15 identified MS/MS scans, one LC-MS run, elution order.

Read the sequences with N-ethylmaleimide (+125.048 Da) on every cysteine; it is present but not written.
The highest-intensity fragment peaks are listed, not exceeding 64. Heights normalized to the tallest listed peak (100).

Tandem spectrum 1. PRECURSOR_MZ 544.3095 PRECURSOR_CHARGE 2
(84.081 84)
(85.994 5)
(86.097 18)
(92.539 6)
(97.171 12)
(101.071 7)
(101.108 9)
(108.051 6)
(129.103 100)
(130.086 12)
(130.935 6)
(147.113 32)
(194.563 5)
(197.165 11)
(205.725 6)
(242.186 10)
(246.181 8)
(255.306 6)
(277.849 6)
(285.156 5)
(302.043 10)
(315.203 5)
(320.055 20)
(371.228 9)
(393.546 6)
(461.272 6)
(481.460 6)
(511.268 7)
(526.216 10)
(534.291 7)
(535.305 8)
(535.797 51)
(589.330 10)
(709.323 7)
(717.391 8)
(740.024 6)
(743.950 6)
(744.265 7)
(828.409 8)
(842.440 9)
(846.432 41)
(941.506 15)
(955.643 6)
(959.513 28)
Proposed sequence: KLEQQTGGVK
Confidence: almost certain, 99%
Molecular formula: C46H82N14O16 | Explained intensity: 72% | Order not fixed by the main ion series: T6-G8
Matched peaks: {"Imm-K-NH3": 84.081, "Imm-L/I": 86.097, "Imm-Q": 101.071, "a1": 101.108, "y1-H2O": 129.103, "y1-NH3": 130.086, "y1": 147.113, "b2": 242.186, "y2": 246.181, "b3": 371.228, "y5": 461.272, "p-H2O++": 535.305, "p-NH3++": 535.797, "y6": 589.330, "y7": 717.391, "b8": 842.440, "y8": 846.432, "b9": 941.506, "y9": 959.513}

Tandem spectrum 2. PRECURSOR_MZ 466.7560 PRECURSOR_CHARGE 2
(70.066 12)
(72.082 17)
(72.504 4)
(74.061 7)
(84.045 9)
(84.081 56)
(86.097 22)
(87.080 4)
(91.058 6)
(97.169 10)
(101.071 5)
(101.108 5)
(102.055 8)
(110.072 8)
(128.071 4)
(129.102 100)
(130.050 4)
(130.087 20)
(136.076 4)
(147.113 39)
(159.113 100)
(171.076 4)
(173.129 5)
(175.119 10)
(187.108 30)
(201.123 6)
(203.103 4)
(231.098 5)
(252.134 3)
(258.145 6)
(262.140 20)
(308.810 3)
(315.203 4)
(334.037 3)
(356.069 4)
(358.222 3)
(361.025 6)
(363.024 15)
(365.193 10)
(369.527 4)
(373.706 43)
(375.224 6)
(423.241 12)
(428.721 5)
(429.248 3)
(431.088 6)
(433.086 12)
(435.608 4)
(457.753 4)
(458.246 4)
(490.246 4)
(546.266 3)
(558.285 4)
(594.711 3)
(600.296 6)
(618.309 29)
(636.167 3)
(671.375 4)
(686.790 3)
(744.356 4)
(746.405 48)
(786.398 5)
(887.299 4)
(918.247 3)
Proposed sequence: SVKNELDK
Confidence: almost certain, 99%
Molecular formula: C39H69N11O15 | Explained intensity: 75% | Order not fixed by the main ion series: none
Matched peaks: {"Imm-V": 72.082, "Imm-E-H2O": 84.045, "Imm-K-NH3": 84.081, "Imm-L/I": 86.097, "Imm-K": 101.108, "Imm-E": 102.055, "y1-H2O": 129.102, "y1-NH3": 130.087, "y1": 147.113, "a2": 159.113, "b2": 187.108, "y2": 262.140, "b3": 315.203, "y6-NH3++": 365.193, "y6++": 373.706, "y3": 375.224, "y7++": 423.241, "b4": 429.248, "p-H2O++": 457.753, "p-NH3++": 458.246, "b5": 558.285, "y5-H2O": 600.296, "y5": 618.309, "b6": 671.375, "y6": 746.405, "b7": 786.398}

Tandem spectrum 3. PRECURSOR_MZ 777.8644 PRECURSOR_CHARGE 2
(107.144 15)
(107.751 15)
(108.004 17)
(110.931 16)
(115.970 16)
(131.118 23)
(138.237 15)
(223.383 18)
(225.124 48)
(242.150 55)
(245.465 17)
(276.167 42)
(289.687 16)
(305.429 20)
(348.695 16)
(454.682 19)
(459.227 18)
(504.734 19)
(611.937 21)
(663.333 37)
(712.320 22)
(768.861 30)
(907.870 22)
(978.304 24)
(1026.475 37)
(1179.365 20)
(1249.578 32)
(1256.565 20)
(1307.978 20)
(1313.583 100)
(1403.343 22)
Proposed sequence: IQGTETQM[+15.9949]M[+15.9949]QVTR
Confidence: highly likely, 90%
Molecular formula: C61H107N19O24S2 | Explained intensity: 50% | Order not fixed by the main ion series: I1-Q2, T4-E5, T6-V11, T12-R13
Matched peaks: {"b2-NH3": 225.124, "b2": 242.150, "y2": 276.167, "y8-H2O++": 504.734, "y12-H2O++": 712.320, "p-H2O++": 768.861, "y8": 1026.475, "y11-CH4SO": 1249.578, "y10": 1256.565, "y11": 1313.583}

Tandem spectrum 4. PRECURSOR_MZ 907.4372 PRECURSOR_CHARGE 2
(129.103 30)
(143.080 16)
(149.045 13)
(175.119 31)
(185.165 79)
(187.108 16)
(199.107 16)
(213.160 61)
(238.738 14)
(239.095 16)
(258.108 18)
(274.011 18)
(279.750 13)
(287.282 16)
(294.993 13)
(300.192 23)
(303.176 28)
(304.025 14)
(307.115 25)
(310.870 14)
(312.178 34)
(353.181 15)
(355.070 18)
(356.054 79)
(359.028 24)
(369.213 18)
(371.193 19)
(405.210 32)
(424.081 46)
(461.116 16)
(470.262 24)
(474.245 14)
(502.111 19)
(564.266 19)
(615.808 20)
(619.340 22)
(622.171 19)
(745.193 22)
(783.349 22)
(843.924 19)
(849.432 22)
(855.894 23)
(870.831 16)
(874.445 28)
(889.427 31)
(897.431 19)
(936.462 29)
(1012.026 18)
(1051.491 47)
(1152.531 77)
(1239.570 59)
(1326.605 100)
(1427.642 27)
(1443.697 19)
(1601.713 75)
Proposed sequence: IVSSTSSTDSTETITER
Confidence: almost certain, 99%
Molecular formula: C72H124N20O34 | Explained intensity: 47% | Order not fixed by the main ion series: I1-V2, T11-E12, T13-I14, T15-E16
Matched peaks: {"y1": 175.119, "a2": 185.165, "internal VS": 187.108, "b2": 213.160, "b3": 300.192, "b4-H2O": 369.213, "y3": 405.210, "b5-H2O": 470.262, "y5": 619.340, "y7": 849.432, "y8": 936.462, "y9": 1051.491, "y10": 1152.531, "y11": 1239.570, "y12": 1326.605, "y13": 1427.642, "y15": 1601.713}

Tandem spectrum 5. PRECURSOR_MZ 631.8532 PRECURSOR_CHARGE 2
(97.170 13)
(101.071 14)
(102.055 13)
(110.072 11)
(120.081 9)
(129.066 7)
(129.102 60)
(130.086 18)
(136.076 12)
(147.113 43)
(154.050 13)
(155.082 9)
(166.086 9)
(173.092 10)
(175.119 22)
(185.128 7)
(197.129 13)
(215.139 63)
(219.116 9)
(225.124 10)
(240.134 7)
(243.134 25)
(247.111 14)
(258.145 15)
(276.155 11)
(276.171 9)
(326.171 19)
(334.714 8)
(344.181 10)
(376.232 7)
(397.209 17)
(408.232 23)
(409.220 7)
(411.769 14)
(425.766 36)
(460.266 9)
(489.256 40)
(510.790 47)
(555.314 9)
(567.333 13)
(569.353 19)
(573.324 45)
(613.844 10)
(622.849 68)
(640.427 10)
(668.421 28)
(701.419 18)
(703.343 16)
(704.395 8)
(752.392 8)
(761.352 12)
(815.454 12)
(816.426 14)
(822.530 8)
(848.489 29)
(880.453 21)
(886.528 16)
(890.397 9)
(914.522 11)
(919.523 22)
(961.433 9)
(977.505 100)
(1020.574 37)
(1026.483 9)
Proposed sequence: ELTAFKPSIEK
Confidence: almost certain, 99%
Molecular formula: C58H95N13O18 | Explained intensity: 51% | Order not fixed by the main ion series: P7-I9
Matched peaks: {"a1": 102.055, "Imm-F": 120.081, "y1-H2O": 129.102, "y1-NH3": 130.086, "y1": 147.113, "internal TA-H2O": 155.082, "internal TA": 173.092, "a2": 215.139, "b2-H2O": 225.124, "b2": 243.134, "y2-H2O": 258.145, "y2": 276.155, "internal FK": 276.171, "b3-H2O": 326.171, "b3": 344.181, "b4-H2O": 397.209, "y8++": 460.266, "y9++": 510.790, "y5-H2O": 555.314, "y10++": 567.333, "y5": 573.324, "p-H2O++": 622.849, "y6": 701.419, "y7": 848.489, "y8": 919.523, "y9": 1020.574}

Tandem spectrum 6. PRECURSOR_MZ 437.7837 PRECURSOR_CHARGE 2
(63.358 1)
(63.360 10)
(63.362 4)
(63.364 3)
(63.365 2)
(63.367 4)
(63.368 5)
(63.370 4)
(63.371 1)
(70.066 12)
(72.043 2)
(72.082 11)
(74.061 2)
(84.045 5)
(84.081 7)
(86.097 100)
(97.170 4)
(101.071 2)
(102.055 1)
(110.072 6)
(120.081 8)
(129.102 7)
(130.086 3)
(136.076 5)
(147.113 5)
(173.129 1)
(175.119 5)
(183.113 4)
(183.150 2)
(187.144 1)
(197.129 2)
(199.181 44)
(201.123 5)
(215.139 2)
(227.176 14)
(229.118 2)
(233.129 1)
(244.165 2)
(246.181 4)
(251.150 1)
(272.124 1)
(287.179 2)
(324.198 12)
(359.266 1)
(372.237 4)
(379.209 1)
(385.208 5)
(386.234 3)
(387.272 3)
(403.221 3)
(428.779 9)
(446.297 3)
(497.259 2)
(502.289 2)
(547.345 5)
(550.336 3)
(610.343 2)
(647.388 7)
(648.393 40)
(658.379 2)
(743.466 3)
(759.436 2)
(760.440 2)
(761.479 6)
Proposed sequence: LLTTSLVK
Confidence: almost certain, 99%
Molecular formula: C40H75N9O12 | Explained intensity: 66% | Order not fixed by the main ion series: none
Matched peaks: {"Imm-V": 72.082, "Imm-T": 74.061, "Imm-K-NH3": 84.081, "Imm-L/I": 86.097, "y1-H2O": 129.102, "y1-NH3": 130.086, "y1": 147.113, "internal SL-CO": 173.129, "internal SL-H2O": 183.113, "a2": 199.181, "internal SL": 201.123, "y4-NH3++": 215.139, "b2": 227.176, "y2": 246.181, "y3": 359.266, "y7-H2O++": 372.237, "internal LTTS": 403.221, "p-H2O++": 428.779, "y4": 446.297, "y5": 547.345, "y6": 648.393, "y7-H2O": 743.466, "y7": 761.479}

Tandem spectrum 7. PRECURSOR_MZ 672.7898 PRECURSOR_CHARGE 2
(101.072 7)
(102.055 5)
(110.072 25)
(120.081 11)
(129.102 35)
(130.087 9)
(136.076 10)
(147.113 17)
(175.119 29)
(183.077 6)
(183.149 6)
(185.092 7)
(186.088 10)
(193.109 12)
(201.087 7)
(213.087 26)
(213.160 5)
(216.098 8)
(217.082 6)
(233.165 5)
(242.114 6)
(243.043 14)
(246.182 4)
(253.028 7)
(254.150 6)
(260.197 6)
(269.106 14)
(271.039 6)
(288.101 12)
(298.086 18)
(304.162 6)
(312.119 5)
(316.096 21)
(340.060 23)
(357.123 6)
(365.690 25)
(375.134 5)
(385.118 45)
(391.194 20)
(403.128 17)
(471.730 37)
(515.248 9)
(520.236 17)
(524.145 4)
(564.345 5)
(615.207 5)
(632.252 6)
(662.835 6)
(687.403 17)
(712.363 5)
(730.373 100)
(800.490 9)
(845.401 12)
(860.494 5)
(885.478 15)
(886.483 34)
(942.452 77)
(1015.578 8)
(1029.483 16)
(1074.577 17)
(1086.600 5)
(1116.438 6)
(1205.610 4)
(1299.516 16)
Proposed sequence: CSSPDPIESER
Confidence: almost certain, 99%
Molecular formula: C54H85N15O23S | Explained intensity: 55% | Order not fixed by the main ion series: C1-S2, P6-I7
Matched peaks: {"Imm-E": 102.055, "y1": 175.119, "internal SP": 185.092, "internal PD": 213.087, "internal ES": 217.082, "a2": 288.101, "b2-H2O": 298.086, "y2": 304.162, "b2": 316.096, "y6++": 365.690, "a3": 375.134, "b3-H2O": 385.118, "y3": 391.194, "b3": 403.128, "y8++": 471.730, "y9++": 515.248, "y4": 520.236, "b5": 615.207, "y6-H2O": 712.363, "y6": 730.373, "y7": 845.401, "y8": 942.452, "y9": 1029.483}

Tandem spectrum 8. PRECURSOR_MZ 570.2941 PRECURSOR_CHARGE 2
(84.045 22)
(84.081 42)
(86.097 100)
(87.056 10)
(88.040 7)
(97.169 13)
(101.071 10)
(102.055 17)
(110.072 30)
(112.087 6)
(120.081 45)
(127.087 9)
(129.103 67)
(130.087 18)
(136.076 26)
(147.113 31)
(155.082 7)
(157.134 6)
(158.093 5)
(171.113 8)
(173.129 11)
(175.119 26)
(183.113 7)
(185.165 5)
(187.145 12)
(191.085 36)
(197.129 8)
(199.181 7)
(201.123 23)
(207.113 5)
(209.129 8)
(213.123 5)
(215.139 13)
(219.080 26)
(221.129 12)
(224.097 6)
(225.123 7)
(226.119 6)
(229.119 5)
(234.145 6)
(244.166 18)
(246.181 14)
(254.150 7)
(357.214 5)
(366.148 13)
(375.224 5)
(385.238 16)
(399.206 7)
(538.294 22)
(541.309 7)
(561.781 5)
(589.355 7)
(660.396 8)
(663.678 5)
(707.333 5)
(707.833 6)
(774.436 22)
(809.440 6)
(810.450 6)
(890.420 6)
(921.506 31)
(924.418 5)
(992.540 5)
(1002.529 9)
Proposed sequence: M[+15.9949]AFNATLEVK
Confidence: almost certain, 99%
Molecular formula: C50H82N12O16S | Explained intensity: 59% | Order not fixed by the main ion series: T6-L7
Matched peaks: {"Imm-E-H2O": 84.045, "Imm-K-NH3": 84.081, "Imm-L/I": 86.097, "Imm-N": 87.056, "Imm-E": 102.055, "Imm-F": 120.081, "y1-H2O": 129.103, "y1-NH3": 130.087, "y1": 147.113, "b2-CH4SO": 155.082, "a2": 191.085, "b2": 219.080, "y2": 246.181, "y3-H2O": 357.214, "b3": 366.148, "y3": 375.224, "p-CH4SO++": 538.294, "p-NH3++": 561.781, "y5": 589.355, "y6": 660.396, "y7": 774.436, "y8": 921.506, "y9": 992.540}

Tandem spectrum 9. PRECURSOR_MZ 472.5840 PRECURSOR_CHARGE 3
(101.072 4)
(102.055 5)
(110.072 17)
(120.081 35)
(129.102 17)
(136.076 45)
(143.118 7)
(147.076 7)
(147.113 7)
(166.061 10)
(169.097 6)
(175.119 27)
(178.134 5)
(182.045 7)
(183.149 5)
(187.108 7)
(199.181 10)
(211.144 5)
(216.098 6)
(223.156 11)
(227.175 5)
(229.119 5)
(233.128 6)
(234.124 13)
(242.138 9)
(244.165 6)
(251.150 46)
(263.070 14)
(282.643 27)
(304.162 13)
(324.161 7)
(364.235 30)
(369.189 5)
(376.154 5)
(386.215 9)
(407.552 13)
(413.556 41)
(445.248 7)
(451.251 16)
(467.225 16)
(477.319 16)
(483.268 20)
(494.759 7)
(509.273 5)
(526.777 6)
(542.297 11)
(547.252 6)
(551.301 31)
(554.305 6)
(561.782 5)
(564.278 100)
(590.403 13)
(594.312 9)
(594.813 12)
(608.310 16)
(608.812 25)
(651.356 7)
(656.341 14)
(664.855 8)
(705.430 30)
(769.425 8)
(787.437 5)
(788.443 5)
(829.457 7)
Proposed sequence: LHLLLDM[+15.9949]PYER
Confidence: almost certain, 99%
Molecular formula: C64H102N16O18S | Explained intensity: 50% | Order not fixed by the main ion series: L1-H2
Matched peaks: {"Imm-E": 102.055, "Imm-H": 110.072, "Imm-Y": 136.076, "y1": 175.119, "internal LL-CO": 199.181, "a2": 223.156, "internal LL": 227.175, "internal LD": 229.119, "b2": 251.150, "internal DM[+15.9949]": 263.070, "y4++": 282.643, "y2": 304.162, "b3": 364.235, "internal LDM[+15.9949]": 376.154, "p-CH4SO+++": 451.251, "y3": 467.225, "b4": 477.319, "y4-NH3": 547.252, "y4": 564.278, "b5": 590.403, "b6": 705.430}

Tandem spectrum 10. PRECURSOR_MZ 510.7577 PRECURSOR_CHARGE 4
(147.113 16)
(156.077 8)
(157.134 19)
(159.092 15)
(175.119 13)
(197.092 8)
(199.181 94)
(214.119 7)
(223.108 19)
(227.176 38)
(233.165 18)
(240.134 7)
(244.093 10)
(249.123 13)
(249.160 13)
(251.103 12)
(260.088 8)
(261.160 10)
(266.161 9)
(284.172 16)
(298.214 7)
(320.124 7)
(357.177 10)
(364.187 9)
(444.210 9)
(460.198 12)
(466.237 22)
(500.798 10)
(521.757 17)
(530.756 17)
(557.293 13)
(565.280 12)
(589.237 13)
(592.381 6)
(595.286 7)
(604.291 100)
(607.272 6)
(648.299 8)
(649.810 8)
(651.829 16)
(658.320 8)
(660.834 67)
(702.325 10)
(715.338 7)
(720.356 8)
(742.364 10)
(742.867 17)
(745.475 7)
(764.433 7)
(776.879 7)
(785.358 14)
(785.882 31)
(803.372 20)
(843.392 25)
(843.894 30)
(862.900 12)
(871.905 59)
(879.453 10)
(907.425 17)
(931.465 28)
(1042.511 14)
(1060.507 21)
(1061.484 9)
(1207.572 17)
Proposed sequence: LLAGDSYLFEKENEFHK
Confidence: almost certain, 99%
Molecular formula: C94H138N22O29 | Explained intensity: 76% | Order not fixed by the main ion series: E12-F15
Matched peaks: {"y1": 147.113, "a2": 199.181, "internal SY-CO": 223.108, "b2": 227.176, "internal LF-CO": 233.165, "internal EN": 244.093, "internal SY": 251.103, "internal GDS": 260.088, "internal LF": 261.160, "y2-H2O": 266.161, "y2": 284.172, "b3": 298.214, "internal LAGD": 357.177, "internal SYL": 364.187, "y7++": 466.237, "y8-H2O++": 521.757, "y8++": 530.756, "b6": 557.293, "y9-H2O++": 595.286, "y9++": 604.291, "y10-H2O++": 651.829, "y10++": 660.834, "b7": 720.356, "y11++": 742.364, "y11++ isotope": 742.867, "y12-H2O++": 776.879, "y6-H2O": 785.358, "y12++": 785.882, "y6": 803.372, "y13++": 843.392, "y13++ isotope": 843.894, "y14-H2O++": 862.900, "y14++": 871.905, "y15++": 907.425, "y7": 931.465, "y8": 1060.507, "y9": 1207.572}

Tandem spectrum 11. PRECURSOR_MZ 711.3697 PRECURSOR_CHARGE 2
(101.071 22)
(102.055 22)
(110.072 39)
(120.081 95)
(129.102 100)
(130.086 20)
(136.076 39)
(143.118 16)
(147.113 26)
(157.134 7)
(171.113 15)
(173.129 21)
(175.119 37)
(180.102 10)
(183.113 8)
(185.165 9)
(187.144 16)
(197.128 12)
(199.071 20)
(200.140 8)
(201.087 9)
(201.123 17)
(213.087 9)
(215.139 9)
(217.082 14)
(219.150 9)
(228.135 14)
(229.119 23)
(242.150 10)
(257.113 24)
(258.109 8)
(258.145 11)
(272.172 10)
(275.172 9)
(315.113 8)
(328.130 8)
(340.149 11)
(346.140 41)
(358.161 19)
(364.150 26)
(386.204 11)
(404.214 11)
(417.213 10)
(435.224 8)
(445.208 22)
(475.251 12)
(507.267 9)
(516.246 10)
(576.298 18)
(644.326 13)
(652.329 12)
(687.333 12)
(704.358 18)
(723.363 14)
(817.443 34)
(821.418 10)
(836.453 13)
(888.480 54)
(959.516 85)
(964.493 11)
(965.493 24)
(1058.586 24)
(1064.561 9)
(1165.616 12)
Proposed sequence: ESFVAALQTAEQK
Confidence: almost certain, 99%
Molecular formula: C62H100N16O22 | Explained intensity: 60% | Order not fixed by the main ion series: E1-S2
Matched peaks: {"Imm-Q": 101.071, "a1": 102.055, "Imm-F": 120.081, "y1-H2O": 129.102, "y1-NH3": 130.086, "internal VA-CO": 143.118, "y1": 147.113, "internal VA": 171.113, "b2-H2O": 199.071, "internal AE": 201.087, "b2": 217.082, "internal LQ": 242.150, "internal EQ": 258.109, "y2-NH3": 258.145, "y2": 275.172, "b3-H2O": 346.140, "b3": 364.150, "y3-H2O": 386.204, "y3": 404.214, "b4-H2O": 445.208, "y4": 475.251, "b5-H2O": 516.246, "y5": 576.298, "y6-NH3": 687.333, "y6": 704.358, "y7": 817.443, "y8": 888.480, "y9": 959.516, "y10": 1058.586}

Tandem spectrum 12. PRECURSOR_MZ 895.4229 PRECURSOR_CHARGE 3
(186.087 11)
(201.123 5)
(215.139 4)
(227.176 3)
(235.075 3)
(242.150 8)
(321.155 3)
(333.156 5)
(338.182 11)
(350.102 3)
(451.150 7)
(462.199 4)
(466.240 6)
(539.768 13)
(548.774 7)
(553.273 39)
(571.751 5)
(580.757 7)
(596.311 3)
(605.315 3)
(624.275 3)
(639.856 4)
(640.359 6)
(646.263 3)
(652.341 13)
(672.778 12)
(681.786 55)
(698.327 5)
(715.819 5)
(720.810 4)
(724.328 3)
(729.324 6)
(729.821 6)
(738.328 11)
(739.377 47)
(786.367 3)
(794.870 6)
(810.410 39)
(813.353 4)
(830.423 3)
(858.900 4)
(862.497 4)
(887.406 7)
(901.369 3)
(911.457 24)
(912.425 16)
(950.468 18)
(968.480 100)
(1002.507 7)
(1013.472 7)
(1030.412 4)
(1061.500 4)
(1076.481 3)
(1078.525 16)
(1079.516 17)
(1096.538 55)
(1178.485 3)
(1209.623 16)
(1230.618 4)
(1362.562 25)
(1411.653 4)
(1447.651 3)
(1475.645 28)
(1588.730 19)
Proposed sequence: ANFEVHDVTM[+15.9949]SDLLQGTASVSQYR
Confidence: almost certain, 99%
Molecular formula: C114H178N32O41S | Explained intensity: 91% | Order not fixed by the main ion series: A1-N2, V5-H6, Y23-R24
Matched peaks: {"b2": 186.087, "internal VT": 201.123, "internal LL": 227.176, "internal M[+15.9949]S": 235.075, "internal LQ": 242.150, "y2-NH3": 321.155, "b3": 333.156, "y2": 338.182, "internal M[+15.9949]SD": 350.102, "internal TM[+15.9949]SD": 451.150, "b4": 462.199, "y3": 466.240, "y10-H2O++": 539.768, "y10++": 548.774, "y4": 553.273, "b10-H2O++": 571.751, "b10++": 580.757, "y11-H2O++": 596.311, "y11++": 605.315, "b11++": 624.275, "y5": 652.341, "b12-H2O++": 672.778, "b12++": 681.786, "b6": 698.327, "b13-H2O++": 729.324, "b13-NH3++": 729.821, "b13++": 738.328, "y6": 739.377, "b14++": 794.870, "y7": 810.410, "b7": 813.353, "b15++": 858.900, "b16++": 887.406, "y8": 911.457, "b8": 912.425, "y9-H2O": 950.468, "y9": 968.480, "b9": 1013.472, "y10-H2O": 1078.525, "y10-NH3": 1079.516, "y10": 1096.538, "y11": 1209.623, "b12": 1362.562, "b13-CH4SO": 1411.653, "a13": 1447.651, "b13": 1475.645, "b14": 1588.730}

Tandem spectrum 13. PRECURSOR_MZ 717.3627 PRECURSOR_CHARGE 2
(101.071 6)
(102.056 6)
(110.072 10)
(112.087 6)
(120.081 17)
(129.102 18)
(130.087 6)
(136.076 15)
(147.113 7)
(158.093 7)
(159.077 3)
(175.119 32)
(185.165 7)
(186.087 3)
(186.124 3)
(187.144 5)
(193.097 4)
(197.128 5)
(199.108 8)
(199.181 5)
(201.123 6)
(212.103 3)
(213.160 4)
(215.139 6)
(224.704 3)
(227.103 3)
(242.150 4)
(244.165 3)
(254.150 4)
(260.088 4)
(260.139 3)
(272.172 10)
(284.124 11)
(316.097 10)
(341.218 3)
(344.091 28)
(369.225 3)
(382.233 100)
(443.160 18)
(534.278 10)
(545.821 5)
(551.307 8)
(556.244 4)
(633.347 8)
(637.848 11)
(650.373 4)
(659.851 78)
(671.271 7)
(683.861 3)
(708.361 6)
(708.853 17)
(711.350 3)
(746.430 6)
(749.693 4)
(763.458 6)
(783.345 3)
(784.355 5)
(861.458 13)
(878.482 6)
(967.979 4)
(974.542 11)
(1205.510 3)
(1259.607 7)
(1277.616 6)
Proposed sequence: DCVIDLVGYRR
Confidence: almost certain, 99%
Molecular formula: C62H100N18O19S | Explained intensity: 67% | Order not fixed by the main ion series: G8-R10
Matched peaks: {"Imm-R-NH3": 112.087, "Imm-Y": 136.076, "y1-NH3": 158.093, "y1": 175.119, "internal VI-CO": 185.165, "internal VI": 213.160, "a2": 316.097, "b2": 344.091, "y6++": 382.233, "b3": 443.160, "y4-NH3": 534.278, "y9++": 545.821, "y4": 551.307, "b4": 556.244, "y5-NH3": 633.347, "y5": 650.373, "y10++": 659.851, "b5": 671.271, "p-H2O++": 708.361, "p-NH3++": 708.853, "y6-NH3": 746.430, "y6": 763.458, "b6": 784.355, "y7-NH3": 861.458, "y7": 878.482, "y8-NH3": 974.542, "b10": 1259.607}

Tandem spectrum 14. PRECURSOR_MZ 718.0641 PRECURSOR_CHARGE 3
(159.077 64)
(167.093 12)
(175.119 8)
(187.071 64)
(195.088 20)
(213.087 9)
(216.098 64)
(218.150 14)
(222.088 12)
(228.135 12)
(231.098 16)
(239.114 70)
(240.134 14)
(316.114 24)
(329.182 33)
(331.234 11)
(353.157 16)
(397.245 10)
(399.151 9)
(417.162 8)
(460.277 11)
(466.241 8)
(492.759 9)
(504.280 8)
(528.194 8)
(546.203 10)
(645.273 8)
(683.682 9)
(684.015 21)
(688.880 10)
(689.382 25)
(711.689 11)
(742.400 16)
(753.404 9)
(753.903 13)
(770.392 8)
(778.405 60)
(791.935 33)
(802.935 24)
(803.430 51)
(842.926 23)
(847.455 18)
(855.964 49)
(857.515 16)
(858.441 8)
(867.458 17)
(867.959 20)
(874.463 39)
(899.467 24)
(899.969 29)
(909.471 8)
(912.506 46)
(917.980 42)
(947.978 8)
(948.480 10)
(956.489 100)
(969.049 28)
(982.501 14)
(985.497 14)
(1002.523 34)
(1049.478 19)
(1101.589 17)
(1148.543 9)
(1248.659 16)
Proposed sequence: TNLLQVCERIPTIGTQLK
Confidence: highly likely, 90%
Molecular formula: C94H162N26O29S | Explained intensity: 24% | Order not fixed by the main ion series: T1-N2, C7-I10, P11-K18
Matched peaks: {"b2": 216.098, "b3": 329.182, "y12++": 742.400, "y13++": 791.935, "y14-NH3++": 847.455, "y14++": 855.964, "y8": 857.515, "b15-NH3++": 874.463, "y15++": 912.506, "y16++": 969.049}
Probably mixed in: DAETEVEKFVQANTQELAK, 3+, precursor 717.36. Ions: b2 187.071, y2 218.150, b3 316.114, y3 331.234, b4 417.162, y4 460.277, b5 546.203, b6 645.273, y6 689.382, y7 803.430, y9 1002.523, b9 1049.478, y10 1101.589, b10 1148.543, y11 1248.659

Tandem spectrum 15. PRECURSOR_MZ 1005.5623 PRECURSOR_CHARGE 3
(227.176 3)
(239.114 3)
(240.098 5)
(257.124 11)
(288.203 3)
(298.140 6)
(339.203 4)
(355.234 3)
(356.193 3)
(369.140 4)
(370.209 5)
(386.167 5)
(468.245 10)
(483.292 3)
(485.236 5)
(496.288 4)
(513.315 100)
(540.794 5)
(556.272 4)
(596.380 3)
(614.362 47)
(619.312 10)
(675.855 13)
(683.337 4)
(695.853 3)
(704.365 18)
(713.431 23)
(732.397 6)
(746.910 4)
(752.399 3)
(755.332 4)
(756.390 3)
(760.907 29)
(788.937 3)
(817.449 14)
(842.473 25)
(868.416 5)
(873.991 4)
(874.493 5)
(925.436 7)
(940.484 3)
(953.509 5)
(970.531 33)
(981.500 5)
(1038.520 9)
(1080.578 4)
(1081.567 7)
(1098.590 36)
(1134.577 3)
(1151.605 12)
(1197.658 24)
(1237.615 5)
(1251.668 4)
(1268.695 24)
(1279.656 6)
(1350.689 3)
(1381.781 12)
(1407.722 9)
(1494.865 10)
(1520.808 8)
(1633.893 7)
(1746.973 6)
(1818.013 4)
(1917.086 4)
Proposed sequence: GLPAESQNQLLQQILLAVQQEVTPQLR
Confidence: almost certain, 99%
Molecular formula: C132H224N38O42 | Explained intensity: 76% | Order not fixed by the main ion series: G1-A4, S6-Q7, N8-Q9, P24-Q25, L26-R27
Matched peaks: {"internal LL": 227.176, "internal QQ": 257.124, "y2": 288.203, "internal PAE": 298.140, "b4": 339.203, "internal QLL": 355.234, "internal NQL": 356.193, "internal LQQ": 370.209, "internal QQE": 386.167, "b5": 468.245, "internal QLLQ": 483.292, "internal VQQE": 485.236, "y4-NH3": 496.288, "y4": 513.315, "y9-H2O++": 540.794, "y5": 614.362, "b7": 683.337, "y6": 713.431, "y7": 842.473, "b9": 925.436, "y8-NH3": 953.509, "y8": 970.531, "b10": 1038.520, "y9-H2O": 1080.578, "y9-NH3": 1081.567, "y9": 1098.590, "b11-NH3": 1134.577, "b11": 1151.605, "y10": 1197.658, "y11-NH3": 1251.668, "y11": 1268.695, "b12": 1279.656, "y12": 1381.781, "b13": 1407.722, "y13": 1494.865, "b14": 1520.808, "b15": 1633.893, "b16": 1746.973, "b17": 1818.013, "b18": 1917.086}

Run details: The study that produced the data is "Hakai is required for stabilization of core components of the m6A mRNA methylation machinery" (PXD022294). Species of origin: Drosophila melanogaster. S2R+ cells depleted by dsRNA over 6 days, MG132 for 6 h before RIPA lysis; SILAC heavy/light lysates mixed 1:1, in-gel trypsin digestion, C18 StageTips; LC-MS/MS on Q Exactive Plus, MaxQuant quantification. Recorded for this sample: strain: S2R+; material: cells; genotype: control knockdown (lacZ dsRNA). The peptides result from digestion with trypsin. Fragmentation was carried out by HCD, with Q Exactive Plus as the instrument.